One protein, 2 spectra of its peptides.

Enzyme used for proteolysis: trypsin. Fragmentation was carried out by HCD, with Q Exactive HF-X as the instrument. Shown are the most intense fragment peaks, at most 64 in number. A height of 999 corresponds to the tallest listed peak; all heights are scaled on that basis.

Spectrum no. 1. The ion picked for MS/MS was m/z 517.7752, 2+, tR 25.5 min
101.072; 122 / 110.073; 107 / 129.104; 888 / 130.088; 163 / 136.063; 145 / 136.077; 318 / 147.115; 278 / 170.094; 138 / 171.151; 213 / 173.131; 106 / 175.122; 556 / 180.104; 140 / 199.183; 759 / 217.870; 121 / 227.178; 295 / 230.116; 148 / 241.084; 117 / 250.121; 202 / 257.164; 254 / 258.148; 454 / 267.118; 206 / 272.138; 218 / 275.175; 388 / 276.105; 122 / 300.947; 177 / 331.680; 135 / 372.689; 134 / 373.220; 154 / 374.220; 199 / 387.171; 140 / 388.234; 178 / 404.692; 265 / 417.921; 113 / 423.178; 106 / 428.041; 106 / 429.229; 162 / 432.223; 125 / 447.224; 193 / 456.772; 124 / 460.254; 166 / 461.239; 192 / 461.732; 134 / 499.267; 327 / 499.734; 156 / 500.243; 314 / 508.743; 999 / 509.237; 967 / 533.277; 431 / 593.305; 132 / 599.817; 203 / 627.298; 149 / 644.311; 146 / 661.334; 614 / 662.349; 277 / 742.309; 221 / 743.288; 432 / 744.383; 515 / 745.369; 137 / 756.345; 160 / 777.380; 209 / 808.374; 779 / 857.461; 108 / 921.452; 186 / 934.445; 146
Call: ILM[Oxidation]QTQER, probability 0.99
Peak annotations: 101.07 is Q immonium, 175.12 is y1, 199.18 is a2, 227.18 is b2, 372.69 is y6-CH4SO 2+, 374.22 is b3, 404.69 is y6 2+, 432.22 is y3, 461.24 is y7 2+, 533.28 is y4, 644.31 is y5-NH3, 661.33 is y5, 808.37 is y6, 857.46 is y7-CH4SO, 921.45 is y7

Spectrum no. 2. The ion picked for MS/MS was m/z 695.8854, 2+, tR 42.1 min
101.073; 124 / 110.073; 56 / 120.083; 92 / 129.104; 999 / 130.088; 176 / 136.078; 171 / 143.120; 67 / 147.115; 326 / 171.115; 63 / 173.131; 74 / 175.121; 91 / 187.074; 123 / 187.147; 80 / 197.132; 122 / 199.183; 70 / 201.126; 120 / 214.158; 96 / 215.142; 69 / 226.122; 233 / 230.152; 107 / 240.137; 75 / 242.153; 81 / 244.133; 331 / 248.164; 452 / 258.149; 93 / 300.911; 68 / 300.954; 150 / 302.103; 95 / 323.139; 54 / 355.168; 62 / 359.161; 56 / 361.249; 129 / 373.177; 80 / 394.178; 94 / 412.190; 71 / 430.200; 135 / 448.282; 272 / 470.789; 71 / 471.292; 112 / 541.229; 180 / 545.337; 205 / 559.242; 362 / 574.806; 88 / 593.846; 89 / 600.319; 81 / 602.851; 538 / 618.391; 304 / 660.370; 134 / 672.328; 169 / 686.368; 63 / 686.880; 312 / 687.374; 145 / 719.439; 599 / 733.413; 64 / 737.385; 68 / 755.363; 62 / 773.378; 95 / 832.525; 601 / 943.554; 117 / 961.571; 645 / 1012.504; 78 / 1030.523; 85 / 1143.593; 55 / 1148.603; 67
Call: ADDKELTGLSLTK, probability 0.99
Peak annotations: 129.10 is y1-H2O, 130.09 is y1-NH3, 143.12 is GL-CO internal, 147.12 is y1, 171.12 is GL internal, 173.13 is LS-CO internal, 187.07 is b2, 187.15 is LT-CO internal, 197.13 is LT-H2O internal, 201.13 is LS internal, 215.14 is LT internal, 230.15 is y2-H2O, 240.14 is KE-H2O internal, 244.13 is DK internal, 248.16 is y2, 258.15 is KE internal, 302.10 is b3, 355.17 is DKE-H2O internal, 359.16 is DDK internal, 361.25 is y3, 373.18 is DKE internal, 412.19 is b4-H2O, 430.20 is b4, 448.28 is y4, 541.23 is b5-H2O, 545.34 is y10 2+, 559.24 is b5, 593.85 is y11-H2O 2+, 602.85 is y11 2+, 618.39 is y6, 660.37 is y12 2+, 672.33 is b6, 686.88 is precursor-H2O 2+, 687.37 is precursor-NH3 2+, 719.44 is y7, 755.36 is b7-H2O, 773.38 is b7, 832.53 is y8, 943.55 is y9-H2O, 961.57 is y9, 1012.50 is b10-H2O, 1030.52 is b10

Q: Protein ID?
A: S41 family peptidase (RAK27_17835, A0AAW9JUJ5, Carnobacterium maltaromaticum).

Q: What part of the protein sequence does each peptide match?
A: ADDKELTGLSLTK (166-178), ILMQTQER (286-293).

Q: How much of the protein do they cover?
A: They account for 21 of the protein's 494 residues (4%).